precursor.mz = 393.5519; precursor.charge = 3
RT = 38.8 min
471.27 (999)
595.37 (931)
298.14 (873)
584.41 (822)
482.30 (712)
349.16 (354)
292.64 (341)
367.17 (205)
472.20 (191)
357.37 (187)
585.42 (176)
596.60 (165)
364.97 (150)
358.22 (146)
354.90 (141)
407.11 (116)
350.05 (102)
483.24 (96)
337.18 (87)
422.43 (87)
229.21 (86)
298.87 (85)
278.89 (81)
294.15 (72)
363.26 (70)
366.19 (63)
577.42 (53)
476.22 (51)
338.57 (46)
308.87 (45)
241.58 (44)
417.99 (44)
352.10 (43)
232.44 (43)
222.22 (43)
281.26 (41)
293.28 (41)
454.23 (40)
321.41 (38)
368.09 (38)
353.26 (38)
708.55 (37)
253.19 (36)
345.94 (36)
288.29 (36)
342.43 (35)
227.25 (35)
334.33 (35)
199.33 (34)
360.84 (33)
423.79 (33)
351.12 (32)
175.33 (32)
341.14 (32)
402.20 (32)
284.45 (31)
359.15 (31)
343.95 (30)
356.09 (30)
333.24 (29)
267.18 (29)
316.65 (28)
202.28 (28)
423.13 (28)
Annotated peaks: 367.17 y3 +GYK, 482.30 y4 +D, 595.37 y5 +L, 298.14 y5++, 354.90 y6++ +I, 471.27 b4, 584.41 b5 +I, 292.64 b5++, 407.11 b7++ +LD, 454.23 b4-NH3, 349.16 b6++ or y3-H2O, 368.09 y3 13C, 472.20 b4 13C, 483.24 y4 13C, 585.42 b5 13C
ID: KNDLILDGYK
Estimated probability: 99%
Formula: C53H87N13O17 | Calculated monoisotopic mass: 1177.6343 Da | Precursor error: -0.4 ppm | Intensity explained: 69% | Cleavages seen: 4 of 9 | Observed mass: 1177.634 Da

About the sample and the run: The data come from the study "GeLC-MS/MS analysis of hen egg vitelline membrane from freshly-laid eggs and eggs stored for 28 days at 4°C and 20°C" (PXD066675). The specimen is from Gallus gallus. The study asks how the proteome of the hen egg vitelline membrane changes during 28 days of egg storage at 4 °C and at 20 °C. Membranes from freshly laid eggs and from stored eggs were pooled (six pools of four eggs per condition) and analysed by label-free GeLC-MS/MS in technical triplicate. Proteins were digested with trypsin. Mass spectrometer used: LTQ Orbitrap Velos. Low-resolution MS/MS; allow 0.5 m/z on fragment masses.